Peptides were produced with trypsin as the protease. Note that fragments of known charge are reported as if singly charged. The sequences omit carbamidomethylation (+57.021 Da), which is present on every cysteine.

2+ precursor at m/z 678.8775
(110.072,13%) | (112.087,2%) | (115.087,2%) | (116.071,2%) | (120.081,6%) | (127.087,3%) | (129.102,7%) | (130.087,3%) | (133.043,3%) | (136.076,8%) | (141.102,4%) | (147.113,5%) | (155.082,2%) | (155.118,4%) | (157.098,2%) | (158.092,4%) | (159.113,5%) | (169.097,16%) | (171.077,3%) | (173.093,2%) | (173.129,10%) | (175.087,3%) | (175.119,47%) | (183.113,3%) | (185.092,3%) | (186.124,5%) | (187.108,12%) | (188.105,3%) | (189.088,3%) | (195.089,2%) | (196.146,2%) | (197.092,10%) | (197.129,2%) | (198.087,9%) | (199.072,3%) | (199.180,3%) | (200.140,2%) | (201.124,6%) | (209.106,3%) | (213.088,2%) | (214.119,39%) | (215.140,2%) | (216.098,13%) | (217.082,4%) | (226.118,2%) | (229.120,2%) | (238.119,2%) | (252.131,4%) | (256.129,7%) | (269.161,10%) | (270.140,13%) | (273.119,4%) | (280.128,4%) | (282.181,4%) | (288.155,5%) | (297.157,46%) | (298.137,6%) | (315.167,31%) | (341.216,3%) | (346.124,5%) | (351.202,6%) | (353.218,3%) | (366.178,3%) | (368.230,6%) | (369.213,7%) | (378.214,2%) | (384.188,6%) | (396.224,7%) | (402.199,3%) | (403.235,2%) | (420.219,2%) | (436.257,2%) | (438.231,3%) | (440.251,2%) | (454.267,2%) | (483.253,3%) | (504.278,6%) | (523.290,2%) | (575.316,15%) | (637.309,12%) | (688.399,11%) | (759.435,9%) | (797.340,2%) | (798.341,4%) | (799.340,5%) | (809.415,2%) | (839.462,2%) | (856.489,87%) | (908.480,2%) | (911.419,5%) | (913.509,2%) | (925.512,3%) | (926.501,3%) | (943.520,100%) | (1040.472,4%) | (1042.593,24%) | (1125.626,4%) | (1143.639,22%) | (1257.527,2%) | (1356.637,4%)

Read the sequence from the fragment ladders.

Neutral precursor mass: 1355.740 Da, from m/z 678.8775 at charge 2+.

With water plus a proton (19.018) as the starting point, the y ladder from the C-terminus reads:
y1 175.119: +156.101 = R
y? 504.278: +329.159 = an unread stretch
y? 575.316: +71.038 = A
y? 688.399: +113.083 = L/I
y? 759.435: +71.036 = A
y? 856.489: +97.054 = P
y? 943.520: +87.031 = S
y? 1042.593: +99.073 = V
y? 1143.639: +101.046 = T
MH+ - last y ion: 213.11 = maybe G + R, or N + V; order not shown

b-ion series, N-terminus onward, starting at 1.007 (a proton):
b2 214.119: +213.112 = maybe G + R, or N + V; order not shown
b3 315.167: +101.048 = T

From these steps alone: <gap 213.112>TVSPALA<gap 329.159>R. L = Leu or Ile.

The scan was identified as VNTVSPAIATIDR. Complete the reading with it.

213.112 Da is VN, whose residues add up to 213.111.
329.159 Da is TID, whose residues add up to 329.159.
The peptide's calculated mass is 1355.741 Da.

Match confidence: high, 99%
Fragment assignments:
175.12	y_1
504.28	y_4
575.32	y_5
688.40	y_6
759.44	y_7
856.49	y_8
943.52	y_9
1042.59	y_10
1143.64	y_11
214.12	b_2
315.17	b_3
158.09	y_1-17
273.12	y_2-17
839.46	y_8-17
925.51	y_9-18
926.50	y_9-17
1125.63	y_11-18
197.09	b_2-17
297.16	b_3-18
298.14	b_3-17
396.22	b_4-18
483.25	b_5-18
186.12	a_2
141.10	internal PA-28
155.08	internal AT-18
157.10	internal SP-28
159.11	internal VS-28
169.10	internal PA
173.09	internal AT
173.13	internal TV-28
183.11	internal TV-18
185.09	internal SP
187.11	internal VS
188.11	internal NT-28
197.13	internal TI-18
198.09	internal NT-18
201.12	internal TV
215.14	internal TI
216.10	internal NT
229.12	internal ID
238.12	internal SPA-18
256.13	internal SPA
282.18	internal PAI
288.16	internal TVS
353.22	internal PAIA
369.21	internal SPAI
402.20	internal NTVS
454.27	internal PAIAT
112.09	imm. R-17